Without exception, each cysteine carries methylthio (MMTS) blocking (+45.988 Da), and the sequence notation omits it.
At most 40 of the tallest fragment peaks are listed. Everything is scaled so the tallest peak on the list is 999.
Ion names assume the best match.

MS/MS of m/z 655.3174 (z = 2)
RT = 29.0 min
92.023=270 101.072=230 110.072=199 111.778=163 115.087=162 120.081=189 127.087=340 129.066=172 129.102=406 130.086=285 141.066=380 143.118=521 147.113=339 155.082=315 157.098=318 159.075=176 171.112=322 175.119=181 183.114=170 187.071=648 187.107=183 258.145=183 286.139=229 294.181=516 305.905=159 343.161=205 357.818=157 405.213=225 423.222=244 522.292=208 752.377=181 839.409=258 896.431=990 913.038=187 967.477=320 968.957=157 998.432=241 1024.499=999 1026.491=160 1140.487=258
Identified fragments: y_1 +K = 147.113; y_2 +F = 294.181; y_3 +E = 423.222; y_4 +V = 522.292; y_6 +TE = 752.377; y_7 +S = 839.409; y_8 +G = 896.431; y_9 +A = 967.477; y_10 +G = 1024.499; b_2 +AD = 187.071; b_3 +V = 286.139; b_4 +G = 343.161; y_1-H2O = 129.102; y_1-NH3 = 130.086; y_3-H2O = 405.213; b_11-H2O = 998.432; a_2 = 159.075; a_3 = 258.145; int GA-CO = 101.072; int GA = 129.066; int VG = 157.098; F immonium = 120.081
Interpretation: ADVGAGSTEVEFK
Certainty: confident, 99%
PTMs: none
Elemental formula: C56H88N14O22
Error: +0.4 ppm
Explained intensity: 64%
Cleavages seen: 10 of 12
From protein: 40S ribosomal protein S10-like (LOC103519819, Q0PXY1)
Protein's organism: Diaphorina citri
Precursor neutral mass: 1308.620 Da

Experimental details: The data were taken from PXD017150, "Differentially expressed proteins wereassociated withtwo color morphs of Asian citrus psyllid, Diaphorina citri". Species: Diaphorina citri. Whole psyllids cryoground, TCA/acetone precipitation, urea/TEAB resuspension, DTT reduction, MMTS alkylation, trypsin digestion, MCX SPE cleanup; LC-MS/MS on a Q Exactive. The protease used was trypsin. The mass spectrometer was Q Exactive.